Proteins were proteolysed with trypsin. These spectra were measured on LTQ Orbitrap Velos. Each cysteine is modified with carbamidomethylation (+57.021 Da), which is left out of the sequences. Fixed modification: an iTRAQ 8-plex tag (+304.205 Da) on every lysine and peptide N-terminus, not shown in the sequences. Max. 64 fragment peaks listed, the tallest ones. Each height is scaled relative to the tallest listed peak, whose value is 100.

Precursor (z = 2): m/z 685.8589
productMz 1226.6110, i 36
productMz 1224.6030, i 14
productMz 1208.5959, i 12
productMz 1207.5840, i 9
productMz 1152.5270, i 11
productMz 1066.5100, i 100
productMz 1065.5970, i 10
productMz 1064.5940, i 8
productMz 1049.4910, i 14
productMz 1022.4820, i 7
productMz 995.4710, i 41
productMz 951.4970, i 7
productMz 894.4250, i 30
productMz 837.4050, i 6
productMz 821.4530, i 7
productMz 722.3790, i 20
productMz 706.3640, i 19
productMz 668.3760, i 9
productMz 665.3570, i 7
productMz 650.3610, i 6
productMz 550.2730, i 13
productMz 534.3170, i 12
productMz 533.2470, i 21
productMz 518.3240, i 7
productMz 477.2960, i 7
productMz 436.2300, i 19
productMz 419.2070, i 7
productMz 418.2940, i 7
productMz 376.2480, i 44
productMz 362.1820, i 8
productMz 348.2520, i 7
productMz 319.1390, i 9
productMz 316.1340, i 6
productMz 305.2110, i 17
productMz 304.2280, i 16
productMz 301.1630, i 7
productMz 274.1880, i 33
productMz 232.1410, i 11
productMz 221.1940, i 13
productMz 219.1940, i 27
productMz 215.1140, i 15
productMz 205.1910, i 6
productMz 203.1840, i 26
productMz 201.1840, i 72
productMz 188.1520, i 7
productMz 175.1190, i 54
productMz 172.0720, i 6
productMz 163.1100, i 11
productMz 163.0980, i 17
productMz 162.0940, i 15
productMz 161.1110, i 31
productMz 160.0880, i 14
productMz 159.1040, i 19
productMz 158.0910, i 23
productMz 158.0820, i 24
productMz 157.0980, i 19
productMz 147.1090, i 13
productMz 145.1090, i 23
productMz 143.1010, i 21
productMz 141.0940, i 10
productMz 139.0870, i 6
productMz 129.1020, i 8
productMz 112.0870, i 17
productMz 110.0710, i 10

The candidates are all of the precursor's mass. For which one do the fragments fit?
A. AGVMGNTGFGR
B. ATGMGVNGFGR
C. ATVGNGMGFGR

Choose B, ATGMGVNGFGR. Matching the b and y ions to the spectrum gives 5 for A, 15 for B and 7 for C.

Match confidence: very strong, 99%
Identified fragments:
imm. R-NH3	112.0870
y1-NH3	158.0910
y1	175.1190
y2-NH3	215.1140
y2	232.1410
cleaved tag	305.2110
NGF internal	319.1390
a1	348.2520
y3-NH3	362.1820
b1	376.2480
y8²⁺	419.2070
y4	436.2300
b2	477.2960
y5-NH3	533.2470
b3	534.3170
y5	550.2730
b4	665.3570
y7	706.3640
b5	722.3790
b6	821.4530
y8	837.4050
y9	894.4250
y10	995.4710